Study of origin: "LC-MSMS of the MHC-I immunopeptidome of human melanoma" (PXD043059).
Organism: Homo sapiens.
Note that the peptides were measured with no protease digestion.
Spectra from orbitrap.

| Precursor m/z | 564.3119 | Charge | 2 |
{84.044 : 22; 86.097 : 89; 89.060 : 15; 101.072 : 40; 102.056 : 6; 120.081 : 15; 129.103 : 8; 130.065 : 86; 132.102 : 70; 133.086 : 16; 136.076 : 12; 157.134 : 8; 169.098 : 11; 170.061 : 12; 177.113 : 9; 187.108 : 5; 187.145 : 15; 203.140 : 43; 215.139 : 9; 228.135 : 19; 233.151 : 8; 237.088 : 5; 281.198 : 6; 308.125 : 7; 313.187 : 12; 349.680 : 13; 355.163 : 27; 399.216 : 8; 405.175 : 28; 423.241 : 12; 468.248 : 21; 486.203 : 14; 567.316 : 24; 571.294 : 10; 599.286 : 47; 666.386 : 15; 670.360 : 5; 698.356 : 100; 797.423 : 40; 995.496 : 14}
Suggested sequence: MPEQIVVQAL
Estimated confidence: 0.99
Mods: none
Chemical formula: C50H86N12O15S
Explained intensity: 65%
Bond coverage: 6 of 9
Source protein: Cohesin subunit SA-1 (STAG1, Q8WVM7)
Protein positions: 729-738
Identified fragments:
imm. E-H2O 84.044
imm. L/I 86.097
imm. Q 101.072
imm. E 102.056
y1 132.102
y2 203.140
int VQ 228.135
y3-H2O 313.187
int PEQ 355.163
int PEQI 468.248
b4 486.203
int PEQIV 567.316
a5 571.294
b5 599.286
int PEQIVV 666.386
a6 670.360
b6 698.356
b7 797.423